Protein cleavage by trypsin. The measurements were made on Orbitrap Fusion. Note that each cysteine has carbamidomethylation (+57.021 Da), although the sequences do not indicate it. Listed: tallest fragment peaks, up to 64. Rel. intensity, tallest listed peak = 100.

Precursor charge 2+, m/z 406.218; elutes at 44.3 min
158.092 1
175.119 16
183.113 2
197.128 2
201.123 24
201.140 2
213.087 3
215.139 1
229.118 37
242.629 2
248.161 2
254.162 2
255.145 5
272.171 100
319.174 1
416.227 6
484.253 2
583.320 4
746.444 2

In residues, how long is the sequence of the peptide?
Residues: 7.

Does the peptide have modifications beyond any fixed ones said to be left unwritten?
Modifications to report: none.

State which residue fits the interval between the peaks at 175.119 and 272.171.
The spacing comes out at 97.052. That corresponds to proline (P), residue mass 97.053.

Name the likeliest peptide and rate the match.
{"VEVPDPR": "secure"}

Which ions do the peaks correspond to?
175.12 (y1 +R) | 272.17 (y2 +P) | 484.25 (y4 +PD) | 242.63 (y4++) | 583.32 (y5 +V) | 229.12 (b2 +VE) | 158.09 (y1-NH3) | 254.16 (y2-H2O) | 255.15 (y2-NH3) | 201.12 (a2) | 197.13 (int. VP) | 213.09 (int. PD)

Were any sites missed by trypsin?
None present.

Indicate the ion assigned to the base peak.
The m/z 272.171 peak is y2, meaning the last 2 residues (PR), charge 1+.

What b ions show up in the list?
b2.

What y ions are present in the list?
y1, y2, y4 and y5.